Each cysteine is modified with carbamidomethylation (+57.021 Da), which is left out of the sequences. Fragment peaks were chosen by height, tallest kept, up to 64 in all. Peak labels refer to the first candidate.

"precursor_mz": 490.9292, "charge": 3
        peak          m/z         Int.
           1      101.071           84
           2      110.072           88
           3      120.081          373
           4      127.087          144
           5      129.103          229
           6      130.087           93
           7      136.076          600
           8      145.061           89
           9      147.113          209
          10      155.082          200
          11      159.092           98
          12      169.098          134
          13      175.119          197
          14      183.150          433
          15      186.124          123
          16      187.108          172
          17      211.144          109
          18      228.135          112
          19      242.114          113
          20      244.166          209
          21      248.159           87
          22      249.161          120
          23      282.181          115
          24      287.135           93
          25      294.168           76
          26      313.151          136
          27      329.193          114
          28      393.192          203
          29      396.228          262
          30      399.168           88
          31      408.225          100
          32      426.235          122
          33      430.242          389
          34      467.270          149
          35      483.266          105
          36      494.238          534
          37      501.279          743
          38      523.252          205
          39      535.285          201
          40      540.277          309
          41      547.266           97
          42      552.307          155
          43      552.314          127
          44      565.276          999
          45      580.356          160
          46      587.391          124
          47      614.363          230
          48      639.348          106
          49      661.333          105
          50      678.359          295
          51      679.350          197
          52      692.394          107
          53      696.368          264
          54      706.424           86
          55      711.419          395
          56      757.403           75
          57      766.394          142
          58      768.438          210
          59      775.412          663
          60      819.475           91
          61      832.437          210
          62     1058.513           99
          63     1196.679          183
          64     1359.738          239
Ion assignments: 175.119 (y1 +R); 393.192 (y3 +AM[+15.9949]); 494.238 (y4 +T); 565.276 (y5 +A); 678.359 (y6 +I); 775.412 (y7 +P); 832.437 (y8 +G); 145.061 (b2 +SG); 242.114 (b3 +P); 313.151 (b4 +A); 426.235 (b5 +L); 540.277 (b6 +N); 639.348 (b7 +V); 696.368 (b8 +G); 329.193 (y3-CH4SO); 430.242 (y4-CH4SO); 501.279 (y5-CH4SO); 547.266 (y5-H2O); 614.363 (y6-CH4SO); 661.333 (y6-NH3); 711.419 (y7-CH4SO); 757.403 (y7-H2O); 768.438 (y8-CH4SO); 408.225 (b5-H2O); 523.252 (b6-NH3); 282.181 (int. PAL); 396.228 (int. PALN); 552.314 (int. PALNVG)
Sequence: SGPALNVGPIATAM[+15.9949]R (99%)
Mods: oxidation on M14
Elemental formula: C62H107N19O20S
Measured neutral mass: 1469.766 Da
Residues the ladder does not order: S1-G2, A13-M14

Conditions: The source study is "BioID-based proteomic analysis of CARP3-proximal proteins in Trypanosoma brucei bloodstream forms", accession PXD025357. organism=Trypanosoma brucei. Recorded for this sample: material: cells; time: bloodstream form. Peptides were generated by digestion with trypsin. Acquisition was done on Q Exactive. The software merged each recognised isotope cluster into one peak at charge 1.